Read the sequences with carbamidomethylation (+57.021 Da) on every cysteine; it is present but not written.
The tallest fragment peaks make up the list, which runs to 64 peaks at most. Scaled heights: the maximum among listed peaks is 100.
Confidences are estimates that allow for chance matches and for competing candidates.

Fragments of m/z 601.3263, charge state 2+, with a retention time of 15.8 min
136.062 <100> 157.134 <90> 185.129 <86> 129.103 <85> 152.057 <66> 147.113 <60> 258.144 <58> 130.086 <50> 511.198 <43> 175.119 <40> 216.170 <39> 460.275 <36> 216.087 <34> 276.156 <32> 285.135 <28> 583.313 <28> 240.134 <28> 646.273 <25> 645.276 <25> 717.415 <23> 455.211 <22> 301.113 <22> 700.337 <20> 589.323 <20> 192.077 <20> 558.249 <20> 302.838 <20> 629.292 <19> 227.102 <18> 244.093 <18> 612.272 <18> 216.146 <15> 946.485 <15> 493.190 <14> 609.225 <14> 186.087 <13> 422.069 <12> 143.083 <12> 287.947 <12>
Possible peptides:
* LAANDKEAIEK [0.99]
Modifications: none
Elemental formula: C51H88N14O19
Error: +2.5 ppm
Share of listed intensity explained: 45%
Cleavages seen: 7 of 10
Protein match: Chaperone protein DnaK (dnaK, B4F2V5)
Residues: 557-567
Protein's organism: Proteus mirabilis
Order taken from the database: L1-A2, N4-D5, A8-I9
Peak annotations:
157.134,a2
185.129,b2
129.103,y1-H2O
147.113,y1
258.144,y2-H2O
130.086,y1-NH3
460.275,y4
276.156,y2
717.415,y6
301.113,AND internal
589.323,y5
946.485,y8

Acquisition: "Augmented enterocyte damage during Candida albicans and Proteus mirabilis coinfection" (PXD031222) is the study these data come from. Organisms in this study: Candida albicans and Proteus mirabilis HI4320. Proteins were digested with trypsin. Measured on Q Exactive HF.